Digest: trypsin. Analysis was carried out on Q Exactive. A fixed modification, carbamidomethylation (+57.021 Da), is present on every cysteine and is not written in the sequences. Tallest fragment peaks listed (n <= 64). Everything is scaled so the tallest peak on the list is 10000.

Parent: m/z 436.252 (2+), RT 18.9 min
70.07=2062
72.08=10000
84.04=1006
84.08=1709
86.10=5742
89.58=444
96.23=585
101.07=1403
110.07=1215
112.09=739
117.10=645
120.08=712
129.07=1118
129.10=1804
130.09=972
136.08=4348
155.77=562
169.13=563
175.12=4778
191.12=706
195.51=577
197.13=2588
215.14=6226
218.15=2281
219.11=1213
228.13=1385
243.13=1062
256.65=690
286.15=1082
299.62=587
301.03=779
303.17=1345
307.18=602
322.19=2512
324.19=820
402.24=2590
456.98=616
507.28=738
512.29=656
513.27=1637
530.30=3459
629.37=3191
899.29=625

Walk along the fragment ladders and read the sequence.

The neutral mass is 870.489 Da for the 2+ precursor at m/z 436.252.

With water plus a proton (19.018) as the starting point, the y ladder from the C-terminus reads:
y1 175.12: +156.10 = R
y2 303.17: +128.05 = Q
y3 402.24: +99.07 = V
y4 530.30: +128.06 = Q
y5 629.37: +99.07 = V
The gap from the last y ion to the whole peptide (MH+) is 242.13, which corresponds to perhaps E + L/I, or K + N (order unknown)

From these steps alone: <gap 242.13>VQVQR.

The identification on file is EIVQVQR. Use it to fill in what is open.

EI weighs 242.127, for the gap of 242.13.
The whole peptide comes to 870.492 Da, against 870.489 measured.

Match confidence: very high
What each peak is:
mz,ion
72.08,V immonium
84.04,E-H2O immonium
86.10,L/I immonium
101.07,Q immonium
112.09,R-NH3 immonium
175.12,y1+
215.14,a2+
228.13,internal VQ
243.13,b2+
286.15,y2-NH3+
303.17,y2+
324.19,b3-H2O+
402.24,y3+
512.29,y4-H2O+
513.27,y4-NH3+
530.30,y4+
629.37,y5+